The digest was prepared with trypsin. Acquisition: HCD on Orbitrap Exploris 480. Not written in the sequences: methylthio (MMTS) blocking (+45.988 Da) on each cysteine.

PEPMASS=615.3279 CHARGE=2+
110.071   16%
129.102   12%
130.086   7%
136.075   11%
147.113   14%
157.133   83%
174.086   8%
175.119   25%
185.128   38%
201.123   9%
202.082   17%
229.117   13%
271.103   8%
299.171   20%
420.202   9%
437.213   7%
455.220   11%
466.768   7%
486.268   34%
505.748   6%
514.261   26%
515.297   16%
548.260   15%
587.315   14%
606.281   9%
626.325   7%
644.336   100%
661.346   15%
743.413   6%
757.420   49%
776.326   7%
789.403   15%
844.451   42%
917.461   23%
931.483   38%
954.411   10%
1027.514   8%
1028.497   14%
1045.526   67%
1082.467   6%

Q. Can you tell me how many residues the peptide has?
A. Number of residues: 12.

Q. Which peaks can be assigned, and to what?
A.
- 175.119: y(1)
- 486.268: y(4)
- 587.315: y(5)
- 644.336: y(6)
- 757.420: y(7)
- 844.451: y(8)
- 931.483: y(9)
- 1045.526: y(10)
- 185.128: b(2)
- 299.171: b(3)
- 1027.514: y(10)-18
- 1028.497: y(10)-17
- 514.261: y(10)-18^2
- 455.220: b(5)-18
- 157.133: a(2)
- 174.086: int(NS-28)
- 201.123: int(SL)
- 202.082: int(NS)

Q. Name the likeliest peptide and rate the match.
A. AINSSLGTPVDR 99%

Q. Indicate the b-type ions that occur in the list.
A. b2 and b3.